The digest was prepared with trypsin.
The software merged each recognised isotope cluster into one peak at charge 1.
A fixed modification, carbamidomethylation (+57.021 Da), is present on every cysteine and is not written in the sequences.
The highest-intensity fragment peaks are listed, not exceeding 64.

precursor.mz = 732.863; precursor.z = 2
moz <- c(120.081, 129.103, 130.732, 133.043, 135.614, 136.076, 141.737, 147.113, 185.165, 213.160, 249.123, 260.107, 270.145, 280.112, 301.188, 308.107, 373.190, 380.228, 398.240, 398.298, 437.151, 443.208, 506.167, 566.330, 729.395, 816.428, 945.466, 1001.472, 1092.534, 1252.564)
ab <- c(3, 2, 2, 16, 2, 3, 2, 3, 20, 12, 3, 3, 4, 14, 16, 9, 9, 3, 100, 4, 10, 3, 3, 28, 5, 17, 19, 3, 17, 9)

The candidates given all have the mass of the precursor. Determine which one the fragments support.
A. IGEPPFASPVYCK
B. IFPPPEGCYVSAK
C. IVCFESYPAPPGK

Candidate C. The counts of b and y ions that match are 1 for A, 1 for B and 11 for C.

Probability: 99%
Labelled peaks: 120.081 immonium F, 129.103 y1-H2O, 133.043 immonium C(cam), 136.076 immonium Y, 147.113 y1, 185.165 a2, 213.160 b2, 260.107 internal VC, 280.112 internal CF-CO, 301.188 y3, 308.107 internal CF, 373.190 b3, 380.228 y4-H2O, 398.240 y4, 437.151 internal CFE, 566.330 y6, 729.395 y7, 816.428 y8, 945.466 y9, 1092.534 y10, 1252.564 y11